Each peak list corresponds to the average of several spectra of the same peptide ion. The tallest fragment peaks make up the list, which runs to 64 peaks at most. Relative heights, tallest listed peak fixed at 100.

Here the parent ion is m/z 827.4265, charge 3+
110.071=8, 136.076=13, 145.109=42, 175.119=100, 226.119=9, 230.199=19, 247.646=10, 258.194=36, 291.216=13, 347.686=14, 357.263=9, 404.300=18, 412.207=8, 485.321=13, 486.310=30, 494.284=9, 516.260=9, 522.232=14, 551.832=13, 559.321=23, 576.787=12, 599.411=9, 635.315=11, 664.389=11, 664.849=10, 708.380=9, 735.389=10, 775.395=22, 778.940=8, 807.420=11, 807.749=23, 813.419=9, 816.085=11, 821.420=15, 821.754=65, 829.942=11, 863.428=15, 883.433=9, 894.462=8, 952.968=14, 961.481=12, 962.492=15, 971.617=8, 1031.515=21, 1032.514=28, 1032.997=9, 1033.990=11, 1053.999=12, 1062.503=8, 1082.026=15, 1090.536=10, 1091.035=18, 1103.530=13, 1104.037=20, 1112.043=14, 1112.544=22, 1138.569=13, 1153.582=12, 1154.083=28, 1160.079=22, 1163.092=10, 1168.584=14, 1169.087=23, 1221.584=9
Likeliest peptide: [iTRAQ4plex]-LVSDINRAWESLEEAEYRR
Confidence: confident
Chemical formula: C105[13C]3H170N31[15N]O35
Cleavages seen: 9 of 18
Residues whose order the peaks leave open: S3-D4, I5-E10, L12-E13, A15-E16, Y17-R18
Fragment assignments: {"y1+": 175.12, "y3+": 494.28, "y3++": 247.65, "y5++": 347.69, "y6++": 412.21, "y9++": 576.79, "y15++": 961.48, "y17++": 1062.50, "y18++": 1112.04, "b1+": 258.19, "b2+": 357.26, "b4+": 559.32, "b11++": 708.38, "b18++": 1153.58, "y15-NH3++": 952.97, "y17-NH3++": 1054.00, "y18-NH3++": 1103.53, "a1+": 230.20, "p-H2O+++": 821.42, "p-NH3+++": 821.75, "imm. Y": 136.08, "tag ion": 145.11, "y18-NH3++ M+1": 1104.04, "y18++ M+1": 1112.54, "b18++ M+1": 1154.08}

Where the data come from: Species sampled: Plasmodium falciparum. Tandem mass spectra were obtained by HCD.